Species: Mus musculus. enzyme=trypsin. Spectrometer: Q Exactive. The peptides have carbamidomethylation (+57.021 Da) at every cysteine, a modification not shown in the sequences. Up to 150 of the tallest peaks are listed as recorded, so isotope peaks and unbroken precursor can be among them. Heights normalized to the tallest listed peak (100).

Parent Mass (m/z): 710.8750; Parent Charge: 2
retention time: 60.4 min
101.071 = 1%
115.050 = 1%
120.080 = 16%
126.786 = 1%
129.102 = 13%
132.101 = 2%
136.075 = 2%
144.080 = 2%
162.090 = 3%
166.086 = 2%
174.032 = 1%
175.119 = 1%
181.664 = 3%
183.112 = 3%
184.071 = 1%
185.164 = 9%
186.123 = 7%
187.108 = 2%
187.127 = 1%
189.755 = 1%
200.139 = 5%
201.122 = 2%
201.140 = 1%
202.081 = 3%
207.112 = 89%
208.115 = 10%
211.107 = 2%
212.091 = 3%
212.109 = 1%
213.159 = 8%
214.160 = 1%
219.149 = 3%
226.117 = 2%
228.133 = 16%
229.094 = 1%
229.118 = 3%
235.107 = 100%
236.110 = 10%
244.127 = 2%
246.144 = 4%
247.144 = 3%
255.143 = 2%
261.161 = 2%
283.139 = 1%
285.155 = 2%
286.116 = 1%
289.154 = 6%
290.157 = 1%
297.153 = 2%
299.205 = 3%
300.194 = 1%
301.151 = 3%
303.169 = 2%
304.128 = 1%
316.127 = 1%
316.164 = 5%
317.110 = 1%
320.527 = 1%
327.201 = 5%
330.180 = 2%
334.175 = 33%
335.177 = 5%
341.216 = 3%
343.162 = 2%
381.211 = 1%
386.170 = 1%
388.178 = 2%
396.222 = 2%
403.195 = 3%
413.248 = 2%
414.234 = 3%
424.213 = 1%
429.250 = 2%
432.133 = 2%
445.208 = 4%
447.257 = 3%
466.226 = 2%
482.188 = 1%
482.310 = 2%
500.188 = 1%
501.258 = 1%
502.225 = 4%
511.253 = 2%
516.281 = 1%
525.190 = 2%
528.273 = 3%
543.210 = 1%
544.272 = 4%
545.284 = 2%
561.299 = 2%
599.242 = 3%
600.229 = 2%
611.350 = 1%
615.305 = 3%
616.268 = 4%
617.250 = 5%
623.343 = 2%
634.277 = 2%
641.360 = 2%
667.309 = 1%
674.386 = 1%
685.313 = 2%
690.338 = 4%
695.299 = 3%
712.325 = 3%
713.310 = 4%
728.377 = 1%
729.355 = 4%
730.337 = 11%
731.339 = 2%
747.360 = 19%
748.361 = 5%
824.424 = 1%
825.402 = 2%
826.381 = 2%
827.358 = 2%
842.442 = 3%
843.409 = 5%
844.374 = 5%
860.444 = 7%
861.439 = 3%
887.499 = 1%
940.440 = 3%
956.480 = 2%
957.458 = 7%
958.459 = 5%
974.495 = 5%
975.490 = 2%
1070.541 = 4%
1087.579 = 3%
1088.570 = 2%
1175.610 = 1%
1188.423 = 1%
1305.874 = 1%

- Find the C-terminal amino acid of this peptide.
  It is leucine or isoleucine (L/I).

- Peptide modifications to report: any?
  None to report.

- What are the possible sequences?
  SFVLNLGKDSNNL
Probability: 0.99
Other contenders: none

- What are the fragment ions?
  120.08 F immonium, 132.10 y1, 184.07 SN-H2O internal, 185.16 VL-CO internal, 186.12 GK internal, 187.13 GK internal isotope, 202.08 SN internal, 207.11 a2, 208.12 a2 isotope, 213.16 VL internal, 214.16 VL internal isotope, 219.15 FV-CO internal, 228.13 y2-H2O, 229.09 NN internal, 229.12 y2-NH3, 235.11 b2, 236.11 b2 isotope, 244.13 KD internal, 246.14 y2, 247.14 FV internal, 285.16 NLG internal, 299.21 LGK internal, 301.15 GKD internal, 316.16 b3-H2O, 317.11 DSN internal, 327.20 VLN internal, 334.18 b3, 335.18 b3 isotope, 341.22 LNL internal, 343.16 y3-NH3, 413.25 NLGK internal, 414.23 LGKD internal, 429.25 b4-H2O, 447.26 b4, 544.27 b5-NH3, 561.30 b5, 674.39 b6, 690.34 y6, 729.36 y7-H2O, 730.34 y7-NH3, 731.34 y7-NH3 isotope, 747.36 y7, 748.36 y7 isotope, 843.41 y8-NH3, 860.44 y8, 956.48 y9-H2O, 957.46 y9-NH3, 958.46 y9-NH3 isotope, 974.50 y9, 975.49 y9 isotope, 1070.54 y10-NH3, 1087.58 y10, 1175.61 b11

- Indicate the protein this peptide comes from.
  Galectin-1 (Lgals1, P16045), residues 30 to 42.

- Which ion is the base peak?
  m/z 235.107 is assigned as b2, that is, the first 2 residues (SF), charge 1+.